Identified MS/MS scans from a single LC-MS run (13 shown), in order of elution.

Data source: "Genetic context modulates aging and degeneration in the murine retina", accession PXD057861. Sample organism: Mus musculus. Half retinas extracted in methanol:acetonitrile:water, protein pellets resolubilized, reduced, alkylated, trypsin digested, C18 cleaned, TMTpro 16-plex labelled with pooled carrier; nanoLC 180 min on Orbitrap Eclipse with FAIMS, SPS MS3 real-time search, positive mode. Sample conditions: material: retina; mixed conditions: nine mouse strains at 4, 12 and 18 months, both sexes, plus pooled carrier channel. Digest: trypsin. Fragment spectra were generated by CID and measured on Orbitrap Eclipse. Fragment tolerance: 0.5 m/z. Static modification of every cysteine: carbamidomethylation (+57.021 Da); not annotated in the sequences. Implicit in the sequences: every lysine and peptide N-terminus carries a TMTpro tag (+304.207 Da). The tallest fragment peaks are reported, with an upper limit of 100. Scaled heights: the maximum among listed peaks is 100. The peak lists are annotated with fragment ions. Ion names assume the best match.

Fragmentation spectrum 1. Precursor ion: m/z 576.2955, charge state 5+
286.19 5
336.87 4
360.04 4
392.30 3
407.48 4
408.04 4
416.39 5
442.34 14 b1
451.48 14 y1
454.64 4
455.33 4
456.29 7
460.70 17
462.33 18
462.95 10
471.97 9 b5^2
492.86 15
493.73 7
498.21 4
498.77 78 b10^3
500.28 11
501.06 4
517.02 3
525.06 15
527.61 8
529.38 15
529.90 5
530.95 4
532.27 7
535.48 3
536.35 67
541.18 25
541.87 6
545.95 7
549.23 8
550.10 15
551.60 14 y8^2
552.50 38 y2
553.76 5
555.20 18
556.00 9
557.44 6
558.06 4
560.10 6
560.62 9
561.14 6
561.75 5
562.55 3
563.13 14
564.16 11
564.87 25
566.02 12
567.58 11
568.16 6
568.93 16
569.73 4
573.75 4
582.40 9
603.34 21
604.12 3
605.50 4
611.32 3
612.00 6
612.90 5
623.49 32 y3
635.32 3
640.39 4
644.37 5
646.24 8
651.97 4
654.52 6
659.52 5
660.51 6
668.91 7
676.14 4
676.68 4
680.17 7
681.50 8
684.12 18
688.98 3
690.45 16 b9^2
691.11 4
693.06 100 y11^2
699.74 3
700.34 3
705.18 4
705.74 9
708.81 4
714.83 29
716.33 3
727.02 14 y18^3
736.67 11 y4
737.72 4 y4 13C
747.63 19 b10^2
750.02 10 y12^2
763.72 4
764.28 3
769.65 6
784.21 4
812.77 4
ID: HEENQQATHNPEGNGGHLATK (confidence 0.99)
Cleavages seen: 10 of 20
Protein: Biorientation of chromosomes in cell division protein 1-like 1 (Bod1l, E9Q6J5)

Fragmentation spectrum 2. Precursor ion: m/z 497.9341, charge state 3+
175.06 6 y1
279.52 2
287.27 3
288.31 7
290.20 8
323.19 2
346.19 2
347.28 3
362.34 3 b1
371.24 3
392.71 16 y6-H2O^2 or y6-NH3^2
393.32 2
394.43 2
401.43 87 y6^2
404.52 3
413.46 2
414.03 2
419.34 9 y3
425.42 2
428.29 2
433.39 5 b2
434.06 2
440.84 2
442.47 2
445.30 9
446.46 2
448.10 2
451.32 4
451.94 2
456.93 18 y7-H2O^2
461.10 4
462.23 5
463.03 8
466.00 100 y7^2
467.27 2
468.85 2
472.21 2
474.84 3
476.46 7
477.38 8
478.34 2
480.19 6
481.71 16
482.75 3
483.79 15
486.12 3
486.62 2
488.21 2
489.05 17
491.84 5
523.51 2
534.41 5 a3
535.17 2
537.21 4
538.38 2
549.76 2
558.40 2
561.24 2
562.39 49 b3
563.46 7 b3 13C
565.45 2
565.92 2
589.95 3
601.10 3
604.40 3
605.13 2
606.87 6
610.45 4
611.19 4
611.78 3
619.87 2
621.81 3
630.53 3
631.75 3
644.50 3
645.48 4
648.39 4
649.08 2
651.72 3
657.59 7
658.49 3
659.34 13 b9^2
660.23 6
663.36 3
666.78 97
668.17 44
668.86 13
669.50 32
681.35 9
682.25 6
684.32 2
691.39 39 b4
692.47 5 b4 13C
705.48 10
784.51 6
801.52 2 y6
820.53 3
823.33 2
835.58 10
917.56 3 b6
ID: GAEEPERPFR (confidence 0.98)
Cleavages seen: 7 of 9
Protein: Protein TASOR (Tasor, Q69ZR9)

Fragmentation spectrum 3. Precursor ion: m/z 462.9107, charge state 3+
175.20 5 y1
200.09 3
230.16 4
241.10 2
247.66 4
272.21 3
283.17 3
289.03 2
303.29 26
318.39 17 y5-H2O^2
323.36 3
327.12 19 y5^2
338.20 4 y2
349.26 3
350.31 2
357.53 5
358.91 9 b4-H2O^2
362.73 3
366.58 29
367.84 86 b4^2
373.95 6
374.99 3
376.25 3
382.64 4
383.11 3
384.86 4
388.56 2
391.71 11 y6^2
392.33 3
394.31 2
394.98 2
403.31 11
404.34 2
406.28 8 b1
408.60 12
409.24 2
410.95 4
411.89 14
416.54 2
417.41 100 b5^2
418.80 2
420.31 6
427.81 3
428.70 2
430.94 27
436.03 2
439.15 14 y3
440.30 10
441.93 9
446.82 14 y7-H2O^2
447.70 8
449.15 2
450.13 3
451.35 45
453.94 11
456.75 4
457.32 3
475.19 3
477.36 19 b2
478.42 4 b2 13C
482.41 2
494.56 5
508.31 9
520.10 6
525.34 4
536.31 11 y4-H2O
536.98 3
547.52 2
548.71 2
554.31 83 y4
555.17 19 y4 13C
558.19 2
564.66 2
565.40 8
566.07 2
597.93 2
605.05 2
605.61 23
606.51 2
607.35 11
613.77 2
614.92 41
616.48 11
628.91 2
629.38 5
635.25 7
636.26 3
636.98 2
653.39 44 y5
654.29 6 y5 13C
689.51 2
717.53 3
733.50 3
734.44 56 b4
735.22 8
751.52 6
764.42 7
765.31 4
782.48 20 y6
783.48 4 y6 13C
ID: TAQEVDTYR (confidence 0.99)
Cleavages seen: 8 of 8

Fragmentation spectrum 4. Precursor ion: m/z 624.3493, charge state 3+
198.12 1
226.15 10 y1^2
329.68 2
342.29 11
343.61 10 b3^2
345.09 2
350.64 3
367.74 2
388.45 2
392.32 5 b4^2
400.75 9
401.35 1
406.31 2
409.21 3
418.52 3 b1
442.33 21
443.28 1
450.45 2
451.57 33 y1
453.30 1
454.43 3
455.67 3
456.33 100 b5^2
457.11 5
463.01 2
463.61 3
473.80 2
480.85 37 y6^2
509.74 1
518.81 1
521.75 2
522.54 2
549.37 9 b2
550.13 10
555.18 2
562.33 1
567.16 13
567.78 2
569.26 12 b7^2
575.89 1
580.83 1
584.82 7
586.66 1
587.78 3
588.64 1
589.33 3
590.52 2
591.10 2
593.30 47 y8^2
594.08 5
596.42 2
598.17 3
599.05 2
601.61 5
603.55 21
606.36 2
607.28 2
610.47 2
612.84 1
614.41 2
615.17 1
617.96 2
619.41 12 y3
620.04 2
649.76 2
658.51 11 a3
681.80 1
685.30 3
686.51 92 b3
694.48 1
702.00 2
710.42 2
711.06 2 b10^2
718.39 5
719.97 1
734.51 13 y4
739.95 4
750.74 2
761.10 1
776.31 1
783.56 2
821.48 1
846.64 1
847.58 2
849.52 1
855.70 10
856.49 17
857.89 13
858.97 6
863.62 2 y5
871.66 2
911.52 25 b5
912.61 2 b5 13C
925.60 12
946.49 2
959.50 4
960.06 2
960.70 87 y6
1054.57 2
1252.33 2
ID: LMHPQPEDPAK (confidence 0.99)
Cleavages seen: 9 of 10
Protein: S-arrestin (Sag, P20443)

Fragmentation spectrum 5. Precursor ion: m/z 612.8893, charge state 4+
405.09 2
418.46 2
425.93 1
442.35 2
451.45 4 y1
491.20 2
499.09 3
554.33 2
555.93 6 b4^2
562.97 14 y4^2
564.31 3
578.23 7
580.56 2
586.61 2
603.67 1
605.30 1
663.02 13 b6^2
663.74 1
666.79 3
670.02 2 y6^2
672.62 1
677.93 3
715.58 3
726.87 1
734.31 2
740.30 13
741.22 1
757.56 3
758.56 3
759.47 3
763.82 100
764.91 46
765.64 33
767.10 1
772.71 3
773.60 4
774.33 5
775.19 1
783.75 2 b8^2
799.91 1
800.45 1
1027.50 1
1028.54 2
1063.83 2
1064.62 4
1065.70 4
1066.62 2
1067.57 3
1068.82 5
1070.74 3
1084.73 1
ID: LKMEVDQLKK (confidence 0.99)
Cleavages seen: 4 of 9
Protein: Guanine nucleotide-binding protein G(T) subunit gamma-T1 (Gngt1, Q61012)

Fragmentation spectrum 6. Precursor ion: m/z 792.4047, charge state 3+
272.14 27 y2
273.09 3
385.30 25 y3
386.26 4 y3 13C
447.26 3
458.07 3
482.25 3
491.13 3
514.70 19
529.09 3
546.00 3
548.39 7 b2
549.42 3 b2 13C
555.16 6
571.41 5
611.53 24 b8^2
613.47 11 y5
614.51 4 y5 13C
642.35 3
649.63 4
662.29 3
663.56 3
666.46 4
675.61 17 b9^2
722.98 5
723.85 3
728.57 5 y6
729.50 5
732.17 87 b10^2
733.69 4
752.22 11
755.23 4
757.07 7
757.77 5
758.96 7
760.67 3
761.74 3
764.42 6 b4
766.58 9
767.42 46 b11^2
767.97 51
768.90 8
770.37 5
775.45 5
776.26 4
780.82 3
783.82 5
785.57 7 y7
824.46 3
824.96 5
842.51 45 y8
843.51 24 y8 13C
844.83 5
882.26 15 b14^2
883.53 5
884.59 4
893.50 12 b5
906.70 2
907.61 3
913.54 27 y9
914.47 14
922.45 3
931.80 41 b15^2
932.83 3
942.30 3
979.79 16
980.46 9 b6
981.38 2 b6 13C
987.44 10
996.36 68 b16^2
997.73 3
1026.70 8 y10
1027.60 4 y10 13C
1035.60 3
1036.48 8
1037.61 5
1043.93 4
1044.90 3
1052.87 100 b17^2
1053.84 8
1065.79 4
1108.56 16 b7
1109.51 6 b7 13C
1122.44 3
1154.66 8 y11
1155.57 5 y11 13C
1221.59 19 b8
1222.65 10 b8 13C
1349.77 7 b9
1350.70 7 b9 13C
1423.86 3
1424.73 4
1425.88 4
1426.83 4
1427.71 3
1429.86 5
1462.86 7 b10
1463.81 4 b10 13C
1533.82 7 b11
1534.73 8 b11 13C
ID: NETDESQIQLAGGDVELPR (confidence 0.99)
Cleavages seen: 15 of 18
Protein: Complexin-3 (Cplx3, Q8R1B5)

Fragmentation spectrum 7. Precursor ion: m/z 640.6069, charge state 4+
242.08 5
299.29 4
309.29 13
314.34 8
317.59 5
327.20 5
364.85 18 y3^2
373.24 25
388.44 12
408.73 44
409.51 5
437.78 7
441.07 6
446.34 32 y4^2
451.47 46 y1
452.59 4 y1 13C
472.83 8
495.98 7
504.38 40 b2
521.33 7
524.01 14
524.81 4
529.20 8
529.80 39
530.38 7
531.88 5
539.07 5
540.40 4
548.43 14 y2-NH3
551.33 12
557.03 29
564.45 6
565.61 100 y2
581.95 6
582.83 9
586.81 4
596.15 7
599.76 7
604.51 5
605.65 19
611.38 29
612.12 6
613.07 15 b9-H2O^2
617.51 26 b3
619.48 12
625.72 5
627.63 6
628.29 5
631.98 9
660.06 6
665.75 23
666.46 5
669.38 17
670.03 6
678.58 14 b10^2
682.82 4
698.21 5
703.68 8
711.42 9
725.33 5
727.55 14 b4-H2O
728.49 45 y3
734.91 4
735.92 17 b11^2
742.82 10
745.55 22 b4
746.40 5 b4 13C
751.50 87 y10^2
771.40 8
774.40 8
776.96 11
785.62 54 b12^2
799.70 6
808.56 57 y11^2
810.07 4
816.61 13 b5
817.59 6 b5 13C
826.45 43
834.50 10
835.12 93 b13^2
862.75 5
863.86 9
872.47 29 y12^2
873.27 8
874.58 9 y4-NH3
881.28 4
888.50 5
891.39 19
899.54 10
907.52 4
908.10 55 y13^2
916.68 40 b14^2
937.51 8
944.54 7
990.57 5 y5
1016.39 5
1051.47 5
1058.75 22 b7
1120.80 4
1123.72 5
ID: AQIQAQNPSIDVVYYNK (confidence 0.99)
Cleavages seen: 13 of 16
Protein: Sideroflexin-3 (Sfxn3, Q91V61)

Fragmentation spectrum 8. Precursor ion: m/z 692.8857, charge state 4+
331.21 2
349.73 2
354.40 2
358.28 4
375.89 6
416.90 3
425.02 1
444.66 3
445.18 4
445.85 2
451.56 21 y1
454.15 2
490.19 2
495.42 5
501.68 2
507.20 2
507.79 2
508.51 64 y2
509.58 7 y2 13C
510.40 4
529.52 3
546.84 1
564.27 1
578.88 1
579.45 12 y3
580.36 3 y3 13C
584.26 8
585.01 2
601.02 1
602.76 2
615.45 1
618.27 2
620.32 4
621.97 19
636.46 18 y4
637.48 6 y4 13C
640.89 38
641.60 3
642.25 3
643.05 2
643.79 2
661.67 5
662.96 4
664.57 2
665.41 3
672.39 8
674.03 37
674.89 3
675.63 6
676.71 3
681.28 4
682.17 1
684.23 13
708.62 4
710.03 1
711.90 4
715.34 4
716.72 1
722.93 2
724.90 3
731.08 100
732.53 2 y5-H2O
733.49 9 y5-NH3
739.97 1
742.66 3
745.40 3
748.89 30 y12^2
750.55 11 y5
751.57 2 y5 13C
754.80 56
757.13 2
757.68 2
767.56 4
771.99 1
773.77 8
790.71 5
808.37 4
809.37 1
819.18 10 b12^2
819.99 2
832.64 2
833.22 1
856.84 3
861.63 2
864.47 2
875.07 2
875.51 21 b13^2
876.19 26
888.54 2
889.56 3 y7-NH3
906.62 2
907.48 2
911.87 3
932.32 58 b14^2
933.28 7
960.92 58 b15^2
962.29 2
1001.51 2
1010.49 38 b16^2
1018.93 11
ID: LCVGVRPGECFGLLGVNGAGK (confidence 0.99)
Cleavages seen: 10 of 20
Protein: Retinal-specific phospholipid-transporting ATPase ABCA4 (Abca4, O35600)

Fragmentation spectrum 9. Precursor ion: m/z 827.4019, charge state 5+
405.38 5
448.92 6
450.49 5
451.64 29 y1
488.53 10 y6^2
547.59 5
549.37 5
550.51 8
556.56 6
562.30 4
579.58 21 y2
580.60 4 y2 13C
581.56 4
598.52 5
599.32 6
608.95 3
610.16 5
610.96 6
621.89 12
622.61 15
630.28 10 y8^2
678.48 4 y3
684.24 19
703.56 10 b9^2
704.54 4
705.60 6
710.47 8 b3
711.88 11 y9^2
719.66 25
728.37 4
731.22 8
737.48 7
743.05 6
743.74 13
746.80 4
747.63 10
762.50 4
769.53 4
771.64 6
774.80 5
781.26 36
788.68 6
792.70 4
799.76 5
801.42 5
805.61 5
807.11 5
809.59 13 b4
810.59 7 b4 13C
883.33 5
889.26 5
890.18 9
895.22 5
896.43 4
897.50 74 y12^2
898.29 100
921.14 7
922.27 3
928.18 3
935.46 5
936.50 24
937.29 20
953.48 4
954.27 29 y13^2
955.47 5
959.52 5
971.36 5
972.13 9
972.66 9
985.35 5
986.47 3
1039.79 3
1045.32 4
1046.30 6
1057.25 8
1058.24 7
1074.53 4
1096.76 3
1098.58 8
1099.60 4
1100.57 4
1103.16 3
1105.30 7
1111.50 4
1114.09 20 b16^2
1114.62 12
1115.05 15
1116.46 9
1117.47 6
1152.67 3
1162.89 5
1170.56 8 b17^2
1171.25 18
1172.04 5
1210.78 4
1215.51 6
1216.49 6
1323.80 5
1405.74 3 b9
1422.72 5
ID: EEFVSSQMYSTNYDQILPDCYPWPAEVQK (confidence 0.99)
Cleavages seen: 11 of 28
Protein: NADP-dependent malic enzyme (Me1, P06801)

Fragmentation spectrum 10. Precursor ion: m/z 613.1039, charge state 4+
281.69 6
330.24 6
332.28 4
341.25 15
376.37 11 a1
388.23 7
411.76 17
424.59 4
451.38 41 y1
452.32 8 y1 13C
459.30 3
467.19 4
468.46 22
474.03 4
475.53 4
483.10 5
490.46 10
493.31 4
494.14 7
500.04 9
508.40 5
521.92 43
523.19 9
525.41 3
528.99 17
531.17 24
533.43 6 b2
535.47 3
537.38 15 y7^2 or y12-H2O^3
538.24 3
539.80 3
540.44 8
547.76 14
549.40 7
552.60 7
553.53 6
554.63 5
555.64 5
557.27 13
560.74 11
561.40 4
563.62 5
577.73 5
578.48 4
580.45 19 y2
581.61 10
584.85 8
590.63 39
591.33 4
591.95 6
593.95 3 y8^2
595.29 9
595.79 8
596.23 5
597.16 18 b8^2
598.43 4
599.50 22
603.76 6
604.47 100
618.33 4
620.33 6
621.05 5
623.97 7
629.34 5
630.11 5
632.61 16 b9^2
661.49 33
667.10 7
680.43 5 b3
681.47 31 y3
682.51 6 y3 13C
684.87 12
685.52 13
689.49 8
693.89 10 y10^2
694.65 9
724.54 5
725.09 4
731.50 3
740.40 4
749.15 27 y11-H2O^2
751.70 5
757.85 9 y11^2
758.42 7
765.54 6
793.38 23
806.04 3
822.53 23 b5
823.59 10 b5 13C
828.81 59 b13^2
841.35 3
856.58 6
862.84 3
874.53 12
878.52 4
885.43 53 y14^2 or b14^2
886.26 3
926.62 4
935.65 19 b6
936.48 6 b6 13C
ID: VEFAALQEALAHALTEK (confidence 0.99)
Cleavages seen: 11 of 16
Protein: Nuclear mitotic apparatus protein 1 (Numa1, E9Q7G0)

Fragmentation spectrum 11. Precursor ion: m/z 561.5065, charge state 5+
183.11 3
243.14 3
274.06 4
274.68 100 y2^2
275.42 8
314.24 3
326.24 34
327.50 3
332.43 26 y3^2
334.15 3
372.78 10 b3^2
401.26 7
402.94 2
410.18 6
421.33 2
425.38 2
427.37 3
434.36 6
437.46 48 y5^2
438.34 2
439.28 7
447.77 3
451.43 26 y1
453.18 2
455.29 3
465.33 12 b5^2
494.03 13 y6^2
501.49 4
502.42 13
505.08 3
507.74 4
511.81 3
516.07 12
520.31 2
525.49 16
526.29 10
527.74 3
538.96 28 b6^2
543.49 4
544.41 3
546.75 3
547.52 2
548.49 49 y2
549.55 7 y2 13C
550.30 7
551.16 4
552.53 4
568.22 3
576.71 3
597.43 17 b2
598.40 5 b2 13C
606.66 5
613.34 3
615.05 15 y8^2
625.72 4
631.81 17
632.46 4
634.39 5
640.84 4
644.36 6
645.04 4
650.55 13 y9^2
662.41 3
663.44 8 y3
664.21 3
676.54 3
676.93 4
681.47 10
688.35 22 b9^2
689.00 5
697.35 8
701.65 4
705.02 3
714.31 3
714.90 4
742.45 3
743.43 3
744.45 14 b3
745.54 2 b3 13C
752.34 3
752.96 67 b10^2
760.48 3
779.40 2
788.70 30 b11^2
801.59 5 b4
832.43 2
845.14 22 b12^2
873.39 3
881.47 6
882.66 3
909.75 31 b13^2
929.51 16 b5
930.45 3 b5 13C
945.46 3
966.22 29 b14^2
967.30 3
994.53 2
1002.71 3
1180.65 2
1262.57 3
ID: EYFGQFGEIEAIELPIDPK (confidence 0.99)
Cleavages seen: 14 of 18
Protein: Heterogeneous nuclear ribonucleoprotein A/B (Hnrnpab, Q99020)

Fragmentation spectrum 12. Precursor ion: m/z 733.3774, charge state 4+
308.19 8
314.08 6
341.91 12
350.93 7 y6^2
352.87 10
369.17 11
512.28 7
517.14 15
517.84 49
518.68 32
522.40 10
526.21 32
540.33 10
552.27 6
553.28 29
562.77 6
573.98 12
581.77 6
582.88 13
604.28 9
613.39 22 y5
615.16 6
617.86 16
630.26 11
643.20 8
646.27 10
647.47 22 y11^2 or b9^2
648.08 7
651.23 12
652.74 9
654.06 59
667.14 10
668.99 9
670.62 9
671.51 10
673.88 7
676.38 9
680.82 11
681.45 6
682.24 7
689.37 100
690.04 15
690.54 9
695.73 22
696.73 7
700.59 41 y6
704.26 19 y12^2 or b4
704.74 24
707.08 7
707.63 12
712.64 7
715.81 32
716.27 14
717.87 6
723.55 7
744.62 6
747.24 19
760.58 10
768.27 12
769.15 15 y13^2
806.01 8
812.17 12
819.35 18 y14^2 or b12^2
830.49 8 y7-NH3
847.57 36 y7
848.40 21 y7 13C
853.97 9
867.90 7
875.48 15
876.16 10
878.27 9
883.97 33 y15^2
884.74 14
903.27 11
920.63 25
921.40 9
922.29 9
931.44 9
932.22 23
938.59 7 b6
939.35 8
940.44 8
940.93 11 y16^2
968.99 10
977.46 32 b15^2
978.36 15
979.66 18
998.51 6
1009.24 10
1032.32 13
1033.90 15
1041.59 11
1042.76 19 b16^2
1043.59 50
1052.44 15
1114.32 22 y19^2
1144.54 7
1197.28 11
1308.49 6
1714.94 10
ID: ITNAFSIIETENSNNMFSPLDLR (confidence 0.99)
Cleavages seen: 9 of 22
Protein: Zinc finger and BTB domain-containing protein 38 (Zbtb38, Q3LR78)

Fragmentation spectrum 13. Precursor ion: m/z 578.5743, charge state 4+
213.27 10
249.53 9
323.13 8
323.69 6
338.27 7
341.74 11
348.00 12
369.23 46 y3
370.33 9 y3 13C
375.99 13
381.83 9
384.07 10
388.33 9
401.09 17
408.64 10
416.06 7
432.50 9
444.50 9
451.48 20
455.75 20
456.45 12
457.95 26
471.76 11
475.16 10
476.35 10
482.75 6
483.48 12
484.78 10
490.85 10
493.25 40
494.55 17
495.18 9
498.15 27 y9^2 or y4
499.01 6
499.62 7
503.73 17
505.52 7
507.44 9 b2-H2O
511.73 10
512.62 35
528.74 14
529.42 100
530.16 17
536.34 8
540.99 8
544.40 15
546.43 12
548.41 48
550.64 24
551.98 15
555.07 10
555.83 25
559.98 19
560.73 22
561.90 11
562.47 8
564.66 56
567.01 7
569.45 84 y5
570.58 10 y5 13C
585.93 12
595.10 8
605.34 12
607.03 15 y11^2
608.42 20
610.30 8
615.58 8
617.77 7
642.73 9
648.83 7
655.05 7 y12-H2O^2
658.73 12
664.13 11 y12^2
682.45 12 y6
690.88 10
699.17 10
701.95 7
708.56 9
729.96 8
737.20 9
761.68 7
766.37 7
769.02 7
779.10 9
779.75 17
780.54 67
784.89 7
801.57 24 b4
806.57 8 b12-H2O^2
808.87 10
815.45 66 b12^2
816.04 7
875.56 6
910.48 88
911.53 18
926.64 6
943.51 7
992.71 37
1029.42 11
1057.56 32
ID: YGYLLANAFVNVLAEPPR (confidence 0.90)
Cleavages seen: 6 of 17
Protein: Neuronal cell adhesion molecule (Nrcam, Q810U4)